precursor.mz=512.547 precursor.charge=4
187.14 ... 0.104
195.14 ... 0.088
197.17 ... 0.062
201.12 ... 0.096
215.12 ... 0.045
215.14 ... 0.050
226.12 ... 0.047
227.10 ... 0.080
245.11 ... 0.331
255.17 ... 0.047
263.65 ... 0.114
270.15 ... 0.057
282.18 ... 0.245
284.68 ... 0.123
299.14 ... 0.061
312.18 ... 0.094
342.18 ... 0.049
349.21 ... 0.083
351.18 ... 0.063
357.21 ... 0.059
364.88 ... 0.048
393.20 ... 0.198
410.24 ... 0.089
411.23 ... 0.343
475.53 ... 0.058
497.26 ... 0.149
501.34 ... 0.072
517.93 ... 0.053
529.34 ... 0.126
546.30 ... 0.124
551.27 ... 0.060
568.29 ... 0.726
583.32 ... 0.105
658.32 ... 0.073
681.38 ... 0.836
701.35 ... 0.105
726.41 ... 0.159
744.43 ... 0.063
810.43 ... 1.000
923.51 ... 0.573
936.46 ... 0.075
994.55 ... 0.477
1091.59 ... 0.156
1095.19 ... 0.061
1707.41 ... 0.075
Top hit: KISSIQSIVPALEIANAHR [secure, 99%]
Molecular formula: C90H155N27O27 | Monoisotopic mass: 2046.1586 Da | Bond coverage: 10 of 18 | Taxon: Homo sapiens | Measured neutral mass: 2046.159 Da | Order not fixed by the main ion series: K1-I5, Q6-S7, I8-V9, N16-A17, H18-R19
Ions assigned:
| m/z | ion |
|---|---|
| 201.12 | internal IS |
| 282.18 | internal PAL |
| 312.18 | y2 |
| 411.23 | internal PALE |
| 497.26 | y4 |
| 501.34 | a5 |
| 529.34 | b5 |
| 546.30 | y10^2 |
| 551.27 | y5-NH3 |
| 568.29 | y5 |
| 681.38 | y6 |
| 726.41 | b7-H2O |
| 744.43 | b7 |
| 810.43 | y7 |
| 923.51 | y8 |
| 994.55 | y9 |
| 1091.59 | y10 |

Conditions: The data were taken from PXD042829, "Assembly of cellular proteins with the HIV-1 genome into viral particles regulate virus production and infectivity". The analysed material came from Homo sapiens. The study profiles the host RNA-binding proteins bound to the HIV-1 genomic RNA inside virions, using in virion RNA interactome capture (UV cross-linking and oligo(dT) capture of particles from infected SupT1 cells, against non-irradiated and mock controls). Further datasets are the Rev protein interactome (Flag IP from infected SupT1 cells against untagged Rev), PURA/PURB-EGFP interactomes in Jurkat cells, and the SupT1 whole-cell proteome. Sample details: strain: SupT1; material: Flag immunoprecipitate from cell lysate. For digestion, trypsin was used. The instrument used was Q Exactive. Note that fragments of known charge are reported as if singly charged.